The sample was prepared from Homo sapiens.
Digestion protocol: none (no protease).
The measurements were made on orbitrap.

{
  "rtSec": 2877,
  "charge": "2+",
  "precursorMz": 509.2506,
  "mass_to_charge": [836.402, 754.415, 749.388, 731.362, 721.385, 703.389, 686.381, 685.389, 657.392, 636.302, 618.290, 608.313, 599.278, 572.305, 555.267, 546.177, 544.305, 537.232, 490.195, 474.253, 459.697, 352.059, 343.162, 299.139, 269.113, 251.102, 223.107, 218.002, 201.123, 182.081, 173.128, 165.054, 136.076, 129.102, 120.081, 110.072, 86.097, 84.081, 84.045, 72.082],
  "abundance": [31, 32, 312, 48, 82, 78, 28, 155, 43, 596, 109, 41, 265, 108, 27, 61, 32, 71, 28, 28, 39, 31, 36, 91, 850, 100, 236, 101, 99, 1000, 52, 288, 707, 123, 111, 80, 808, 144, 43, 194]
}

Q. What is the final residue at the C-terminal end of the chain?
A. Tyrosine, symbol Y.

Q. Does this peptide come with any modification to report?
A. Yes, this peptide carries oxidation on M2.

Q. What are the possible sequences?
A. KM(ox)SSSVISY - 0.99

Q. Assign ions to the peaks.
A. 72.082 (Imm-V); 84.081 (Imm-K-NH3); 86.097 (Imm-L/I); 136.076 (Imm-Y); 173.128 (internal IS-CO); 182.081 (y1); 201.123 (internal IS); 251.102 (y2-H2O); 269.113 (y2); 537.232 (b5); 572.305 (b6-CH4SO); 618.290 (b6-H2O); 636.302 (b6); 685.389 (b7-CH4SO); 749.388 (b7)

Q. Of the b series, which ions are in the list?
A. b5, b6 and b7.

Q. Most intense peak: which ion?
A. Peak m/z 182.081 -> y1: the last residue (Y), charge 1+.

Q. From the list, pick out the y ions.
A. y1 and y2.

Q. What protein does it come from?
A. Protein zwilch homolog (ZWILCH, Q9H900), residues 355 to 363.